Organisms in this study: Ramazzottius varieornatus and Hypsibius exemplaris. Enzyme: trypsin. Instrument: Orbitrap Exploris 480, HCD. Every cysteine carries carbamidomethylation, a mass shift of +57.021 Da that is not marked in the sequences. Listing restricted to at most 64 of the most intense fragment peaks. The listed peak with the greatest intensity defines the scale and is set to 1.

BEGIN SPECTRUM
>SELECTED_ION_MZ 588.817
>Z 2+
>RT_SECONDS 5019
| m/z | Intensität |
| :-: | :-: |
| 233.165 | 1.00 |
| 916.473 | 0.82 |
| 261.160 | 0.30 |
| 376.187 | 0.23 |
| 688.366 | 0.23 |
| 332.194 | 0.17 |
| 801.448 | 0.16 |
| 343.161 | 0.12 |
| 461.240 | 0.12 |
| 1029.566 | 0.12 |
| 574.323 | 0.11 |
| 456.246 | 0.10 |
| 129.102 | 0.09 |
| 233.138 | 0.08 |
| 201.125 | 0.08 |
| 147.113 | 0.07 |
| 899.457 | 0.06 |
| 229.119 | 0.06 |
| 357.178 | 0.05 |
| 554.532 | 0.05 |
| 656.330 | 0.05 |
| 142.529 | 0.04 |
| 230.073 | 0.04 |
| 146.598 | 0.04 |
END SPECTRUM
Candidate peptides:
1. FLDINLEANK: secure, 99%
PTMs: none
Chemical formula: C53H85N13O17
Theoretical neutral mass: 1175.6186 Da
Matched intensity: 93%
Cleavages seen: 9 of 9
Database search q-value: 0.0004
Neutral mass: 1175.619 Da
Marked peaks: 147.113: y1+ | 332.194: y3+ | 461.240: y4+ | 574.323: y5+ | 688.366: y6+ | 801.448: y7+ | 1029.566: y9+ | 261.160: b2+ | 376.187: b3+ | 916.473: b8+ | 129.102: y1-H2O+ | 899.457: b8-NH3+ | 233.165: a2+ | 201.125: int. LD-CO | 229.119: int. LD | 343.161: int. DIN | 357.178: int. NLE | 456.246: int. LDIN